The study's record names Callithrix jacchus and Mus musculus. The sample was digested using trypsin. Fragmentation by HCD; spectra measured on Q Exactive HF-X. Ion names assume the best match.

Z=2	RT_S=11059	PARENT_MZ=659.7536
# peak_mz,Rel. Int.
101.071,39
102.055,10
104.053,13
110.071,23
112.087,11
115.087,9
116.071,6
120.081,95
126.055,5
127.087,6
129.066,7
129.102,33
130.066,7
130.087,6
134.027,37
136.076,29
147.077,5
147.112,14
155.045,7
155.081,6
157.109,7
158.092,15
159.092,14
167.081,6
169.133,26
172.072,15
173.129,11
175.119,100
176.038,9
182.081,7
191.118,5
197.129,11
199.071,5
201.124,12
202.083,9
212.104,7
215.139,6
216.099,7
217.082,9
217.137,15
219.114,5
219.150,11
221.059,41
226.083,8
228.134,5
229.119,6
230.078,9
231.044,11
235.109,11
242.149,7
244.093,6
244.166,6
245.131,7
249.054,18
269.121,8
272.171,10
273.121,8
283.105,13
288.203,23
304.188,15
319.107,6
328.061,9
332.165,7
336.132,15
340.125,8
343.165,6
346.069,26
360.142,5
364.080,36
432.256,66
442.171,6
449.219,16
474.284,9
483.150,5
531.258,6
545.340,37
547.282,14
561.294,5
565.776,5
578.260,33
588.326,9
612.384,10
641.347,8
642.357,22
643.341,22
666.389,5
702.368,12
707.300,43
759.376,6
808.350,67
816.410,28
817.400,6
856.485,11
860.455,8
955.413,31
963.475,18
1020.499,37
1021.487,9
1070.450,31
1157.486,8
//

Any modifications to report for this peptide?
Modified: yes (carboxymethylation on C1 and carboxymethylation on C9).

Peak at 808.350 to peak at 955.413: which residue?
The gap equals 147.063 and corresponds to phenylalanine (F), which has a residue mass of 147.068.

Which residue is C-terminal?
R, arginine.

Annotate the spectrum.
102.06 → imm E
112.09 → imm R-NH3
120.08 → imm F
134.03 → a1
157.11 → y1-H2O
158.09 → y1-NH3
175.12 → y1
221.06 → a2
231.04 → b2-H2O
249.05 → b2
319.11 → y2-NH3
336.13 → y2
346.07 → b3-H2O
360.14 → internal TEE
364.08 → b3
449.22 → y3
578.26 → y4
707.30 → y5
808.35 → y6
955.41 → y7
1070.45 → y8
1157.49 → y9

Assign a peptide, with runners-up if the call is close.
C[Carboxymethyl]SDFTEEIC[Carboxymethyl]R - good
Further peaks fit a co-eluting peptide: GNQGFNNNWLR (2+), giving b2 172.07, y2 288.20, y3 474.28, y4 588.33, y5 702.37, y6 816.41, y7 963.48, y8 1020.50